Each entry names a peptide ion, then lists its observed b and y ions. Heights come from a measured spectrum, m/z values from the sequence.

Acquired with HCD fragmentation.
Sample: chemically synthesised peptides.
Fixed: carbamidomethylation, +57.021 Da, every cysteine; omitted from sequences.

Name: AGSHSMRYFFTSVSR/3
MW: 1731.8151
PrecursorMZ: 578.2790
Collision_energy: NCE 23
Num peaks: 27
129.066 4 b2
175.119 9 y1
216.098 3 b3
275.153 4 y5(2+)
348.687 3 y6(2+)
353.157 17 b4
364.169 5 b7(2+)
440.189 5 b5
445.701 13 b8(2+)
448.251 19 y4
519.235 44 b9(2+)
549.299 44 y5
581.804 5 y9(2+)
592.769 48 b10(2+)
643.293 16 b11(2+)
647.324 25 y10(2+)
686.809 4 b12(2+)
690.840 100 y11(2+)
696.367 39 y6
727.330 3 b7
736.343 5 b13(2+)
759.370 27 y12(2+)
779.859 4 b14(2+)
802.886 12 y13(2+)
831.396 9 y14(2+)
843.436 3 y7
1006.499 4 y8

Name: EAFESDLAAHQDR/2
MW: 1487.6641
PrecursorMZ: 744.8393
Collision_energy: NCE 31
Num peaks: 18
175.119 68 y1
201.087 47 b2
290.146 11 y2
348.155 25 b3
418.204 28 y3
477.198 11 b4
506.744 19 y9(2+)
555.263 54 y4
571.265 20 y10(2+)
626.300 64 y5
644.799 48 y11(2+)
680.318 16 y12(2+)
697.338 78 y6
810.422 51 y7
925.449 44 y8
1012.481 100 y9
1141.523 42 y10
1288.592 14 y11

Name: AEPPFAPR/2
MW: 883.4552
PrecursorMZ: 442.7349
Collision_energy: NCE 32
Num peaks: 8
175.119 1 y1
201.087 10 b2
272.172 4 y2
294.169 67 y5(2+)
342.695 100 y6(2+)
490.277 18 y4
587.330 66 y5
684.383 34 y6

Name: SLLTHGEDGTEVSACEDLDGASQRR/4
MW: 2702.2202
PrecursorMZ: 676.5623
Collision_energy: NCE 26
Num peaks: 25
201.123 10 b2
337.688 4 y6(2+)
436.198 6 y11(3+)
451.744 8 y8(2+)
488.888 2 y13(3+)
570.762 8 b11(2+)
573.779 8 y10(2+)
620.296 4 b12(2+)
653.794 31 y11(2+)
663.812 4 b13(2+)
674.369 4 y6
689.312 38 y12(2+)
732.828 100 y13(2+)
763.665 10 y21(3+)
782.363 44 y14(2+)
835.042 10 y23(3+)
846.884 15 y15(2+)
853.405 4 b8
872.737 4 y24(3+)
897.408 4 y16(2+)
910.427 6 b9
1011.474 6 b10
1076.464 4 y20(2+)
1140.517 23 b11
1239.585 4 b12

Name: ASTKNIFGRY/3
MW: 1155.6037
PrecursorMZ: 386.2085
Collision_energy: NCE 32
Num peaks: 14
159.076 14 b2
182.081 4 y1
271.640 4 y4(2+)
338.182 3 y2
388.219 4 b4
395.204 100 y3
449.251 12 y7(2+)
499.775 3 y8(2+)
502.262 25 b5
542.272 80 y4
615.346 6 b6
655.356 25 y5
769.399 50 y6
897.494 6 y7

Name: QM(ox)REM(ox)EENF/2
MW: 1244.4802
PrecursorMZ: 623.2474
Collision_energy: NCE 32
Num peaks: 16
166.086 100 y1
276.101 14 b2
280.129 81 y2
281.126 6 b4(2+)
354.644 11 b5(2+)
419.165 42 b6(2+)
432.202 11 b3
483.686 49 b7(2+)
485.700 12 y7(2+)
540.708 39 b8(2+)
561.245 12 b4
708.280 40 b5
837.323 40 b6
966.366 94 b7
970.393 18 y7
1080.408 31 b8

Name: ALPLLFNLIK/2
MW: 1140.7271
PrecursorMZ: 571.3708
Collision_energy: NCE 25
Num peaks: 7
147.113 1 y1
185.128 4 b2
479.310 100 y8(2+)
634.392 4 y5
747.476 8 y6
860.560 3 y7
957.613 11 y8

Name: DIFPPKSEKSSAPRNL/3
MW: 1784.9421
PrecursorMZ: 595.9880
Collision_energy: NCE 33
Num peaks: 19
132.102 5 y1
229.118 34 b2
250.153 2 y4(2+)
376.187 2 b3
436.751 1 y8(2+)
499.299 14 y4
544.788 3 y10(2+)
570.336 9 y5
608.836 6 y11(2+)
657.368 50 y6
705.889 100 y13(2+)
744.400 16 y7
770.910 2 b14(2+)
779.423 18 y14(2+)
872.495 3 y8
1001.537 1 y9
1088.569 5 y10
1216.664 1 y11
1313.717 2 y12

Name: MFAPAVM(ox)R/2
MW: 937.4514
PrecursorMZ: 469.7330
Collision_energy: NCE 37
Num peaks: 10
175.119 33 y1
279.116 100 b2
295.160 90 y5(2+)
322.154 5 y2
350.153 28 b3
421.223 21 y3
492.260 41 y4
589.313 69 y5
660.350 31 y6
807.418 8 y7

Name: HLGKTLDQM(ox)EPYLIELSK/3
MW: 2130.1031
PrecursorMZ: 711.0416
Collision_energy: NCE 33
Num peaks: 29
147.113 23 y1
234.145 52 y2
251.150 81 b2
347.229 31 y3
383.216 13 b7(2+)
436.267 4 b4
476.271 46 y4
481.781 26 y8(2+)
520.763 9 b9(2+)
585.285 12 b10(2+)
589.356 34 y5
633.811 10 b11(2+)
650.398 8 b6
683.850 8 y11(2+)
702.440 31 y6
715.343 24 b12(2+)
765.425 24 b7
771.885 24 b13(2+)
828.427 4 b14(2+)
865.503 23 y7
893.484 17 b8
912.477 4 y15(2+)
940.987 7 y16(2+)
962.556 100 y8
997.529 4 y17(2+)
1040.519 3 b9
1091.598 21 y9
1169.562 13 b10
1238.634 8 y10

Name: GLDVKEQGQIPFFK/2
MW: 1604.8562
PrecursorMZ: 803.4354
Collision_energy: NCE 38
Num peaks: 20
147.113 21 y1
171.113 31 b2
286.140 75 b3
294.181 58 y2
385.208 7 b4
441.250 18 y3
478.246 1 b9(2+)
513.303 3 b5
538.302 100 y4
611.335 4 y10(2+)
642.346 10 b6
651.386 8 y5
770.404 4 b7
827.426 3 b8
836.466 7 y7
955.484 8 b9
964.525 3 y8
1068.568 5 b10
1093.568 7 y9
1221.663 5 y10

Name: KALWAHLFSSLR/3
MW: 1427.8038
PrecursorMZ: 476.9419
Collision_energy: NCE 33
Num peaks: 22
175.119 13 y1
200.139 3 b2
288.203 2 y2
313.223 2 b3
354.203 17 b6(2+)
375.235 5 y3
410.745 2 b7(2+)
430.243 35 y7(2+)
462.267 37 y4
465.761 16 y8(2+)
499.303 1 b4
558.801 23 y9(2+)
570.340 15 b5
609.336 100 y5
615.343 19 y10(2+)
650.862 28 y11(2+)
707.399 18 b6
722.420 60 y6
820.483 1 b7
859.478 27 y7
930.516 22 y8
1116.595 6 y9